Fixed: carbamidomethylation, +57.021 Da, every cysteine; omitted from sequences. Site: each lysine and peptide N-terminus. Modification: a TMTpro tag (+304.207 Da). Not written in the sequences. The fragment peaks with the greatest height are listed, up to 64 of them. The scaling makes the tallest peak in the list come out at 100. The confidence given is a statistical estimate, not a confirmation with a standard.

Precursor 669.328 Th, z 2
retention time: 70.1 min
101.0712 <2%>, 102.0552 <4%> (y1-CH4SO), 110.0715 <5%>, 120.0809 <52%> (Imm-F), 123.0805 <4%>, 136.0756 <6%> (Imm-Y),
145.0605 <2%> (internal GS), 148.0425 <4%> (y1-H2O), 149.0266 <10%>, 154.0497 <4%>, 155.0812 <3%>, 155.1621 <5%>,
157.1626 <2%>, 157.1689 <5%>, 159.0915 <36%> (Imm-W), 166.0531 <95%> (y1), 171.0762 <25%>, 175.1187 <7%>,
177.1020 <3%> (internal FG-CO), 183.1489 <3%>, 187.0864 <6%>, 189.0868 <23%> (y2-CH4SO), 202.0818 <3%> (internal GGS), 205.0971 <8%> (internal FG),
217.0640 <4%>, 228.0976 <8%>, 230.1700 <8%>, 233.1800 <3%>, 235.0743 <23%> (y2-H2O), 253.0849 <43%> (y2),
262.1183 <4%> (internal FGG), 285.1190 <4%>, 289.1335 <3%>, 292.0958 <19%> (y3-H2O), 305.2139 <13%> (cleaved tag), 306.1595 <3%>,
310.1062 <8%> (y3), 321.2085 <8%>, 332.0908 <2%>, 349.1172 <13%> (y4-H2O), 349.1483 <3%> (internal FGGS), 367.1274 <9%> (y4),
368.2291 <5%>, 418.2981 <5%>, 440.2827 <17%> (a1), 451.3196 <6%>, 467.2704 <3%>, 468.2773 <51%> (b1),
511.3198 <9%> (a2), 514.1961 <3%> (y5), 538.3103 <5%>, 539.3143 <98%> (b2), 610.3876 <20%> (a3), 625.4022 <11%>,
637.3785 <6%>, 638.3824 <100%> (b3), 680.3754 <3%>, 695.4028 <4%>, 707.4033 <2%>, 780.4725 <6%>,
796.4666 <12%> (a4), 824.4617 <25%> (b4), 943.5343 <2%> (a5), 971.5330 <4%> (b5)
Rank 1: YAVWFGGSM(ox)
Reliability: 0.99
Other possibilities: none found
Modified residues: oxidation on M9; Backbone bonds with an ion: 8 of 8; Precursor neutral mass: 1336.641 Da; Peptide ends: one end was not made by the enzyme

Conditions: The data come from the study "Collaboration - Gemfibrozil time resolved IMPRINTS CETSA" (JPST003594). Source species: Homo sapiens. Recorded for this sample: strain: PC3; fraction: 18. The protein sample was treated with trypsin for digestion. MS2 spectra: HCD, acquired on Q Exactive.